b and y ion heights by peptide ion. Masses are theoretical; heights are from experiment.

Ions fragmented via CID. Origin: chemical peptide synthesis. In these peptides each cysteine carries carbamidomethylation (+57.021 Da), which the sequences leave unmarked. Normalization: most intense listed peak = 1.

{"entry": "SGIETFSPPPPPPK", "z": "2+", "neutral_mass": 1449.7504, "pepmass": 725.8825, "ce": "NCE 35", "ions": {"244.166": [0.052, "y2"], "258.145": [0.028, "b3"], "341.218": [0.303, "y3"], "365.218": [0.010, "y7²⁺"], "387.187": [0.077, "b4"], "408.734": [0.003, "y8²⁺"], "438.271": [0.246, "y4"], "482.269": [0.002, "y9²⁺"], "488.235": [0.105, "b5"], "535.324": [0.532, "y5"], "597.314": [0.051, "y11²⁺"], "632.377": [0.228, "y6"], "635.304": [0.274, "b6"], "653.856": [0.022, "y12²⁺"], "682.366": [0.004, "y13²⁺"], "729.429": [0.019, "y7"], "816.461": [1.000, "y8"], "819.388": [0.043, "b8"], "916.441": [0.049, "b9"], "963.530": [0.308, "y9"], "1013.494": [0.082, "b10"], "1064.578": [0.220, "y10"], "1110.547": [0.079, "b11"], "1193.620": [0.049, "y11"], "1207.599": [0.008, "b12"], "1304.652": [0.003, "b13"], "1306.704": [0.001, "y12"]}}

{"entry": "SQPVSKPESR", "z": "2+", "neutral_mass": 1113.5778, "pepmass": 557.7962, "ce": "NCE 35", "ions": {"175.119": [0.031, "y1"], "216.098": [0.090, "b2"], "262.151": [0.106, "y2"], "308.674": [0.001, "y5²⁺"], "313.151": [0.010, "b3"], "314.177": [0.004, "b6²⁺"], "352.190": [0.012, "y6²⁺"], "362.703": [0.006, "b7²⁺"], "391.194": [0.006, "y3"], "401.725": [0.013, "y7²⁺"], "412.219": [0.050, "b4"], "427.224": [0.014, "b8²⁺"], "450.251": [1.000, "y8²⁺"], "488.246": [0.101, "y4"], "499.251": [0.038, "b5"], "514.280": [0.029, "y9²⁺"], "616.341": [0.038, "y5"], "627.346": [0.009, "b6"], "703.373": [0.116, "y6"], "724.399": [0.006, "b7"], "802.442": [0.032, "y7"], "853.441": [0.082, "b8"], "899.495": [0.313, "y8"], "940.473": [0.032, "b9"]}}

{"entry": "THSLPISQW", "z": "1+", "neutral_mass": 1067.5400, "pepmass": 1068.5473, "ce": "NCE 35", "ions": {"326.146": [0.009, "b3"], "333.156": [0.015, "y2"], "420.188": [0.052, "y3"], "439.230": [0.058, "b4"], "533.272": [0.005, "y4"], "536.283": [0.015, "b5"], "630.325": [1.000, "y5"], "649.367": [0.098, "b6"], "736.399": [0.059, "b7"], "743.409": [0.167, "y6"], "830.441": [0.049, "y7"], "864.457": [0.409, "b8"], "967.500": [0.022, "y8"]}}

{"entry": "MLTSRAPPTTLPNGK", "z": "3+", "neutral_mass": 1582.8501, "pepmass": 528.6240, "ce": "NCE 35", "ions": {"159.592": [0.001, "y3²⁺"], "204.134": [0.005, "y2"], "208.119": [0.002, "y4²⁺"], "245.132": [0.187, "b2"], "264.661": [0.003, "y5²⁺"], "295.160": [0.009, "b5²⁺"], "315.184": [0.006, "y6²⁺"], "318.177": [0.006, "y3"], "330.679": [0.035, "b6²⁺"], "346.180": [0.031, "b3"], "365.708": [0.017, "y7²⁺"], "379.205": [0.099, "b7²⁺"], "414.235": [0.073, "y8²⁺"], "415.230": [0.114, "y4"], "427.731": [0.044, "b8²⁺"], "433.212": [0.008, "b4"], "462.761": [0.250, "y9²⁺"], "478.255": [0.038, "b9²⁺"], "498.280": [0.047, "y10²⁺"], "528.779": [0.003, "b10²⁺"], "576.330": [0.041, "y11²⁺"], "585.321": [0.071, "b11²⁺"], "589.313": [0.028, "b5"], "619.846": [0.080, "y12²⁺"], "629.362": [0.070, "y6"], "633.847": [0.013, "b12²⁺"], "660.350": [0.141, "b6"], "670.370": [1.000, "y13²⁺"], "690.869": [0.008, "b13²⁺"], "719.380": [0.072, "b14²⁺"], "726.912": [0.174, "y14²⁺"], "730.409": [0.033, "y7"], "757.403": [0.008, "b7"], "827.462": [0.061, "y8"], "854.455": [0.003, "b8"], "924.515": [0.009, "y9"], "955.503": [0.005, "b9"], "995.552": [0.001, "y10"], "1056.551": [0.002, "b10"], "1151.653": [0.001, "y11"], "1169.635": [0.001, "b11"], "1266.688": [0.001, "b12"]}}

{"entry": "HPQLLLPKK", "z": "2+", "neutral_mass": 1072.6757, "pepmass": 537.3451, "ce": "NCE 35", "ions": {"235.119": [0.270, "b2"], "243.176": [0.020, "y4²⁺"], "275.208": [0.024, "y2"], "295.176": [0.006, "b5²⁺"], "351.719": [0.012, "b6²⁺"], "356.260": [0.015, "y6²⁺"], "363.178": [0.021, "b3"], "372.261": [0.211, "y3"], "400.245": [0.020, "b7²⁺"], "420.289": [0.144, "y7²⁺"], "464.292": [0.107, "b8²⁺"], "468.816": [1.000, "y8²⁺"], "476.262": [0.046, "b4"], "485.345": [0.089, "y4"], "589.346": [0.080, "b5"], "598.429": [0.060, "y5"], "702.430": [0.395, "b6"], "711.513": [0.099, "y6"], "799.482": [0.031, "b7"], "839.571": [0.310, "y7"], "927.577": [0.196, "b8"], "936.624": [0.226, "y8"]}}

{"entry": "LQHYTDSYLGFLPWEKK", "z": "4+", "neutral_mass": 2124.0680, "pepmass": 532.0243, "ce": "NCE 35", "ions": {"190.108": [0.003, "b3²⁺"], "197.448": [0.002, "y4³⁺"], "242.150": [0.010, "b2"], "267.494": [0.004, "y6³⁺"], "271.640": [0.003, "b4²⁺"], "275.208": [0.063, "y2"], "295.668": [0.005, "y4²⁺"], "316.516": [0.011, "y7³⁺"], "322.164": [0.031, "b5²⁺"], "335.524": [0.044, "y8³⁺"], "344.195": [0.271, "y5²⁺"], "373.218": [0.110, "y9³⁺"], "379.677": [0.139, "b6²⁺"], "400.737": [0.095, "y6²⁺"], "404.250": [0.018, "y3"], "423.193": [0.040, "b7²⁺"], "427.573": [0.039, "y10³⁺"], "456.583": [0.035, "y11³⁺"], "474.271": [0.127, "y7²⁺"], "494.926": [0.066, "y12³⁺"], "502.782": [1.000, "y8²⁺"], "504.725": [0.124, "b8²⁺"], "542.272": [0.031, "b4"], "559.324": [0.419, "y9²⁺"], "561.267": [0.069, "b9²⁺"], "582.963": [0.046, "y14³⁺"], "589.777": [0.055, "b10²⁺"], "590.330": [0.101, "y4"], "628.649": [0.073, "y15³⁺"], "640.856": [0.127, "y10²⁺"], "643.320": [0.023, "b5"], "660.328": [0.029, "b16³⁺"], "663.312": [0.146, "b11²⁺"], "671.335": [0.060, "y16³⁺"], "684.372": [0.109, "y11²⁺"], "687.382": [0.432, "y5"], "719.854": [0.043, "b12²⁺"], "741.885": [0.218, "y12²⁺"], "758.347": [0.040, "b6"], "768.380": [0.014, "b13²⁺"], "792.409": [0.038, "y13²⁺"], "800.466": [0.030, "y6"], "845.379": [0.061, "b7"], "861.420": [0.010, "b14²⁺"], "873.940": [0.004, "y14²⁺"], "925.941": [0.008, "b15²⁺"], "942.470": [0.004, "y15²⁺"], "947.535": [0.010, "y7"], "1004.556": [0.013, "y8"], "1006.499": [0.002, "y16²⁺"], "1008.442": [0.087, "b8"], "1117.641": [0.001, "y9"], "1121.526": [0.003, "b9"], "1178.548": [0.018, "b10"], "1325.616": [0.007, "b11"], "1438.700": [0.002, "b12"]}}

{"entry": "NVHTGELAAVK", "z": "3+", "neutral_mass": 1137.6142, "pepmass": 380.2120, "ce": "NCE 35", "ions": {"123.594": [0.001, "y2²⁺"], "147.113": [0.173, "y1"], "159.113": [0.025, "y3²⁺"], "176.092": [0.009, "b3²⁺"], "194.631": [0.149, "y4²⁺"], "214.119": [0.060, "b2"], "226.616": [0.037, "b4²⁺"], "246.181": [0.149, "y2"], "251.173": [0.337, "y5²⁺"], "255.127": [0.043, "b5²⁺"], "315.695": [0.732, "y6²⁺"], "317.218": [0.483, "y3"], "319.648": [0.213, "b6²⁺"], "344.205": [0.069, "y7²⁺"], "351.178": [0.301, "b3"], "388.255": [0.660, "y4"], "394.729": [0.141, "y8²⁺"], "411.709": [0.126, "b8²⁺"], "447.227": [0.089, "b9²⁺"], "452.225": [0.021, "b4"], "463.259": [0.609, "y9²⁺"], "496.762": [0.066, "b10²⁺"], "501.340": [1.000, "y5"], "509.247": [0.132, "b5"], "512.793": [0.384, "y10²⁺"], "630.382": [0.561, "y6"], "638.289": [0.160, "b6"], "687.404": [0.009, "y7"], "751.373": [0.063, "b7"], "788.451": [0.013, "y8"], "822.410": [0.004, "b8"], "893.448": [0.009, "b9"]}}

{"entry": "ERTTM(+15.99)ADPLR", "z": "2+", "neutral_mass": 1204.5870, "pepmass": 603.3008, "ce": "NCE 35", "ions": {"175.119": [0.032, "y1"], "286.151": [0.007, "b2"], "286.164": [0.007, "y5²⁺"], "288.203": [0.003, "y2"], "318.145": [0.001, "b5²⁺"], "359.681": [0.001, "y6²⁺"], "385.256": [0.949, "y3"], "410.205": [0.002, "y7²⁺"], "411.177": [0.001, "b7²⁺"], "459.703": [0.002, "b8²⁺"], "460.729": [0.004, "y8²⁺"], "488.246": [0.003, "b4"], "500.283": [0.008, "y4"], "516.245": [0.002, "b9²⁺"], "571.320": [1.000, "y5"], "635.282": [0.003, "b5"], "706.319": [0.006, "b6"], "718.355": [0.005, "y6"], "819.403": [0.005, "y7"], "821.346": [0.798, "b7"], "918.399": [0.001, "b8"], "920.451": [0.015, "y8"], "1031.483": [0.024, "b9"], "1076.552": [0.001, "y9"]}}

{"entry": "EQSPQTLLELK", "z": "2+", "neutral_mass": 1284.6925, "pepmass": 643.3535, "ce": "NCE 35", "ions": {"258.108": [0.072, "b2"], "260.197": [0.253, "y2"], "345.140": [0.041, "b3"], "389.239": [0.601, "y3"], "442.193": [0.005, "b4"], "471.287": [1.000, "y8²⁺"], "502.324": [0.735, "y4"], "514.803": [0.476, "y9²⁺"], "570.252": [0.014, "b5"], "615.408": [0.344, "y5"], "671.299": [0.109, "b6"], "716.455": [0.324, "y6"], "784.384": [0.080, "b7"], "844.514": [0.046, "y7"], "897.468": [0.034, "b8"], "941.567": [0.517, "y8"], "1026.510": [0.034, "b9"], "1028.599": [0.372, "y9"], "1139.594": [0.024, "b10"], "1156.657": [0.002, "y10"]}}

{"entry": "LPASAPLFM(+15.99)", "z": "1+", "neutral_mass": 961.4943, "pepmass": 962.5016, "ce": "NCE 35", "ions": {"282.181": [0.003, "b3"], "313.122": [0.109, "y2"], "369.213": [0.008, "b4"], "426.206": [0.009, "y3"], "440.250": [0.069, "b5"], "523.258": [1.000, "y4"], "537.303": [0.026, "b6"], "594.296": [0.106, "y5"], "650.387": [0.134, "b7"], "681.328": [0.057, "y6"], "752.365": [0.040, "y7"], "797.456": [0.324, "b8"], "849.417": [0.065, "y8"]}}

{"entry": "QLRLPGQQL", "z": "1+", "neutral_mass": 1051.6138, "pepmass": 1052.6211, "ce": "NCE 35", "ions": {"388.219": [0.054, "y3"], "398.251": [0.285, "b3"], "511.335": [0.424, "b4"], "542.293": [1.000, "y5"], "655.377": [0.387, "y6"], "665.409": [0.024, "b6"], "793.468": [0.222, "b7"], "811.478": [0.426, "y7"], "921.526": [0.764, "b8"], "924.562": [0.156, "y8"]}}

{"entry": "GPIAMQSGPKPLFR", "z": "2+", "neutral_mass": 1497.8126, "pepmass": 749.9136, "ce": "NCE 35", "ions": {"268.166": [0.036, "b3"], "322.187": [0.062, "y2"], "339.203": [0.085, "b4"], "407.750": [0.014, "y7²⁺"], "435.271": [0.020, "y3"], "451.266": [0.058, "y8²⁺"], "470.243": [0.115, "b5"], "484.255": [0.011, "b10²⁺"], "515.296": [0.090, "y9²⁺"], "532.324": [1.000, "y4"], "580.816": [0.292, "y10²⁺"], "589.324": [0.009, "b12²⁺"], "598.302": [0.103, "b6"], "616.334": [0.750, "y11²⁺"], "660.419": [0.061, "y5"], "672.876": [0.076, "y12²⁺"], "685.334": [0.154, "b7"], "721.403": [0.213, "y13²⁺"], "742.355": [0.123, "b8"], "757.472": [0.335, "y6"], "814.493": [0.768, "y7"], "839.408": [0.014, "b9"], "901.525": [0.968, "y8"], "967.503": [0.333, "b10"], "1029.584": [0.621, "y9"], "1064.556": [0.019, "b11"], "1160.625": [0.375, "y10"], "1177.640": [0.094, "b12"], "1231.662": [0.230, "y11"], "1324.708": [0.175, "b13"], "1344.746": [0.044, "y12"]}}

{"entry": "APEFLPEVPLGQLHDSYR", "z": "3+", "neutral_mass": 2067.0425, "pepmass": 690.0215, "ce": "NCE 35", "ions": {"213.111": [0.003, "y3²⁺"], "298.140": [0.024, "b3"], "338.182": [0.004, "y2"], "339.154": [0.009, "y5²⁺"], "395.696": [0.005, "y6²⁺"], "425.214": [0.020, "y3"], "445.208": [0.044, "b4"], "488.236": [0.025, "y8²⁺"], "540.241": [0.039, "y4"], "558.292": [0.181, "b5"], "593.304": [0.127, "y10²⁺"], "642.838": [0.081, "y11²⁺"], "655.345": [0.014, "b6"], "677.300": [0.035, "y5"], "707.360": [0.014, "y12²⁺"], "755.886": [1.000, "y13²⁺"], "784.388": [0.008, "b7"], "790.384": [0.017, "y6"], "812.428": [0.171, "y14²⁺"], "822.425": [0.010, "b15²⁺"], "883.456": [0.026, "b8"], "885.962": [0.120, "y15²⁺"], "918.443": [0.007, "y7"], "947.473": [0.015, "b17²⁺"], "950.484": [0.081, "y16²⁺"], "975.464": [0.014, "y8"], "980.509": [0.004, "b9"], "999.010": [0.002, "y17²⁺"], "1088.548": [0.006, "y9"], "1093.593": [0.003, "b10"], "1150.614": [0.008, "b11"], "1185.601": [0.068, "y10"], "1278.673": [0.003, "b12"], "1284.670": [0.001, "y11"], "1391.757": [0.001, "b13"], "1510.765": [0.002, "y13"]}}

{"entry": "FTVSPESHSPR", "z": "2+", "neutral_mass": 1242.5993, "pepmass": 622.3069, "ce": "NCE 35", "ions": {"175.119": [0.003, "y1"], "249.123": [0.092, "b2"], "272.172": [0.082, "y2"], "292.151": [0.004, "y5²⁺"], "348.192": [0.013, "b3"], "356.672": [0.015, "y6²⁺"], "359.204": [0.128, "y3"], "405.199": [0.304, "y7²⁺"], "435.224": [0.092, "b4"], "443.209": [0.004, "b8²⁺"], "448.715": [0.461, "y8²⁺"], "486.725": [0.001, "b9²⁺"], "496.263": [0.067, "y4"], "498.249": [0.430, "y9²⁺"], "532.277": [0.008, "b5"], "535.251": [0.008, "b10²⁺"], "548.773": [0.195, "y10²⁺"], "583.295": [0.137, "y5"], "661.319": [0.015, "b6"], "712.337": [0.062, "y6"], "748.351": [0.007, "b7"], "809.390": [1.000, "y7"], "885.410": [0.082, "b8"], "896.422": [0.594, "y8"], "972.442": [0.078, "b9"], "995.490": [0.219, "y9"], "1069.495": [0.012, "b10"], "1096.538": [0.015, "y10"]}}